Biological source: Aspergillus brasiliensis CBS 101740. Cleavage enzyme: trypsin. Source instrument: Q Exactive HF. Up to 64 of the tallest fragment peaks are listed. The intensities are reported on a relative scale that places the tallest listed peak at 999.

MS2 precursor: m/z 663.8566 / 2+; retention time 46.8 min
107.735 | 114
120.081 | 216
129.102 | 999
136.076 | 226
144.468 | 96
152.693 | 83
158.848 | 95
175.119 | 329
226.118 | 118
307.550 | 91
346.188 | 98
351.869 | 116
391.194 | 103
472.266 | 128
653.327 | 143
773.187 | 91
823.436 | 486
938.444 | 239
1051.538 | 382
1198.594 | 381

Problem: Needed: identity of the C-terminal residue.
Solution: R, that is, arginine.

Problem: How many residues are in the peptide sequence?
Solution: A total of 11 residues.

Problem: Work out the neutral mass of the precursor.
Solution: Evaluating 2 × (m/z − 1.00728) gives 1325.699 Da.

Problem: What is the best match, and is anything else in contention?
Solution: KFLDGLYVSER
Posterior probability: 99%

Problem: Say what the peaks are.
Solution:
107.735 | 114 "none"
120.081 | 216 "imm(F)"
129.102 | 999 "none"
136.076 | 226 "imm(Y)"
144.468 | 96 "none"
152.693 | 83 "none"
158.848 | 95 "none"
175.119 | 329 "y1+"
226.118 | 118 "none"
307.550 | 91 "none"
346.188 | 98 "none"
351.869 | 116 "none"
391.194 | 103 "y3+"
472.266 | 128 "none"
653.327 | 143 "y5+"
773.187 | 91 "none"
823.436 | 486 "y7+"
938.444 | 239 "y8+"
1051.538 | 382 "y9+"
1198.594 | 381 "y10+"

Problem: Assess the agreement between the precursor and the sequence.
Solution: Since the calculated m/z is 663.8563, the error works out to +0.5 ppm.

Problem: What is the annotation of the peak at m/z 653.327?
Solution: m/z 653.327, ion y5+, the last 5 residues (YVSER), charge 1+.

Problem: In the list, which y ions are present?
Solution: y1, y3, y5, y7, y8, y9 and y10.

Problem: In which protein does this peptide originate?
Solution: Large ribosomal subunit protein uL6 alpha-beta domain-containing protein (ASPBRDRAFT_41871, A0A1L9UQW2), residues 176 to 186.